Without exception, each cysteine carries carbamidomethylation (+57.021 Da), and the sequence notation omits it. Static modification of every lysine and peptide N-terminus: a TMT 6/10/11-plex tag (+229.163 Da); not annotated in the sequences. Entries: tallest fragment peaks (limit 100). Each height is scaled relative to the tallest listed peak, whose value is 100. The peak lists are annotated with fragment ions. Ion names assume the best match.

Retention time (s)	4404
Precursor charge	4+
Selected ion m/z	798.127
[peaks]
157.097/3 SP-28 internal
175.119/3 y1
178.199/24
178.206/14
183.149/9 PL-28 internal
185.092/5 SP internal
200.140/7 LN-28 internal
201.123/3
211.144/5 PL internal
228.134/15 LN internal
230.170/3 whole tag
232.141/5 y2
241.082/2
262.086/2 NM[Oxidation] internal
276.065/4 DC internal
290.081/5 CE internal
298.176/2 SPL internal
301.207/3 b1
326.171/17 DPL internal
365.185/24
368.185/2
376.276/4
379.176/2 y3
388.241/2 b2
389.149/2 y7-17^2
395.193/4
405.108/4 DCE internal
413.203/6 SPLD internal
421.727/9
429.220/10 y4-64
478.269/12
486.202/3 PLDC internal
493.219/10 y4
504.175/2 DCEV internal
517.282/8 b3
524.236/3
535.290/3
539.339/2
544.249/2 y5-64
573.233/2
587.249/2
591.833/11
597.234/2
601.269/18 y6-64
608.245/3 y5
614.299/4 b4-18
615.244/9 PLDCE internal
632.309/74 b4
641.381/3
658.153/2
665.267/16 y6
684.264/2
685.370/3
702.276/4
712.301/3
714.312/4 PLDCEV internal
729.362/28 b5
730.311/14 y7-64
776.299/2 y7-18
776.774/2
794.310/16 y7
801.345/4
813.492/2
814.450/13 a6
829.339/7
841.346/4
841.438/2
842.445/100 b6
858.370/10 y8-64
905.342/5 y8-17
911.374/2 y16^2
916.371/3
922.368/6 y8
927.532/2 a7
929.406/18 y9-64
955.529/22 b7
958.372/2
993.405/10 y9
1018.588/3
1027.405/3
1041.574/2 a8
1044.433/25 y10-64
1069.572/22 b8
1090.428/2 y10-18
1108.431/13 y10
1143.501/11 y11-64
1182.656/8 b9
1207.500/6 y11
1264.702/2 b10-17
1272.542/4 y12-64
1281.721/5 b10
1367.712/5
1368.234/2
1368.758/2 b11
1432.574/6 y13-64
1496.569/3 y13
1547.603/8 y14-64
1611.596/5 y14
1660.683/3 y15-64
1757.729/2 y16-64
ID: ASEDPLLNLVSPLDCEVDAQEGDNM[Oxidation]GR
Reliability: 0.99
Modified residues: oxidation on M25; Molecular formula: C128[13C]4H214N35[15N]O51S2; Explained intensity: 79%; Backbone bonds with an ion: 24 of 26; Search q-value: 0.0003; Protein: Probable aminopeptidase NPEPL1 (Npepl1, Q6NSR8); Protein positions: 490-516; Species: Mus musculus; Precursor neutral mass: 3188.479 Da; Stretches of unproven order: P12-L13, C15-E16

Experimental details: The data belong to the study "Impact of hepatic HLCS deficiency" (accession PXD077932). The origin of the sample is Mus musculus. Sample conditions: run type: fraction series; material: liver; genotype: Hlcs floxed; time: 24 h fasted; tmt mix: eGFP-injected control and iCre-injected Hlcs liver knockout; fraction: 18. Proteins were proteolysed with trypsin. These are HCD spectra acquired on Orbitrap Fusion Lumos.